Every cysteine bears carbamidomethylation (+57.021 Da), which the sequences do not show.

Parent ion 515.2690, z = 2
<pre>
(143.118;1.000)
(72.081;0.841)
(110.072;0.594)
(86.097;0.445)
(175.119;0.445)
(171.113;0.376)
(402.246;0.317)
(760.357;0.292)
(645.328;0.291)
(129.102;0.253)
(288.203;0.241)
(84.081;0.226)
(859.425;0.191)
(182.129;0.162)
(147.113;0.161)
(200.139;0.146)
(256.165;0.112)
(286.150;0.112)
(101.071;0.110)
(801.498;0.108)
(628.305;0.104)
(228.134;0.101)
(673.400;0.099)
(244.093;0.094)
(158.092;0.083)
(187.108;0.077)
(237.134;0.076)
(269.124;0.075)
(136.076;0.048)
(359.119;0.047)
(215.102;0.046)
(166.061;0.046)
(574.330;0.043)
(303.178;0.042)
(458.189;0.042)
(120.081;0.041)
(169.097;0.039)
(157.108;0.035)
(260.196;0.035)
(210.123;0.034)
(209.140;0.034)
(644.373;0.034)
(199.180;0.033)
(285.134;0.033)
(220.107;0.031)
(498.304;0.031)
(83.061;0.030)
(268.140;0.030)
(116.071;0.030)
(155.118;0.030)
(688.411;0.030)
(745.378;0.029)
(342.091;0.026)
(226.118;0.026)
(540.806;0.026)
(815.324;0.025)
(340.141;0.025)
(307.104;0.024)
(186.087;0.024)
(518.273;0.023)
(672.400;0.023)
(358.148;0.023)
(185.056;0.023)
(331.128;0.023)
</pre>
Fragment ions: 175.119 is y1, 303.178 is y2, 402.246 is y3, 645.328 is y5, 760.357 is y6, 859.425 is y7, 171.113 is b2, 157.108 is y1-H2O, 158.092 is y1-NH3, 286.150 is y2-NH3, 143.118 is a2, 187.108 is internal VD-CO, 200.139 is internal VQ-CO, 215.102 is internal VD, 228.134 is internal VQ, 244.093 is internal DQ, 359.119 is internal DQD, 458.189 is internal VDQD, 72.081 is Imm-V, 101.071 is Imm-Q
Call: AVVDQDVQR (prob. 0.99)
Modifications: none; Theoretical neutral mass: 1028.5251 Da; Precursor mass error: -1.6 ppm; Intensity explained: 57%; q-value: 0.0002; Protein: Fatty acid synthase subunit beta (FAS1, P07149); Residues: 1042-1050; Organism: Saccharomyces cerevisiae; Peptide ends: one end was not made by the enzyme; Order not fixed by the main ion series: A1-V2, Q5-D6

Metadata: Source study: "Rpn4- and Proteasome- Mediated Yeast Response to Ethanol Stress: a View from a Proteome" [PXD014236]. This one is from Saccharomyces cerevisiae. Sample details: medium: YPD. Digestion enzyme: trypsin. Source instrument: Q Exactive HF.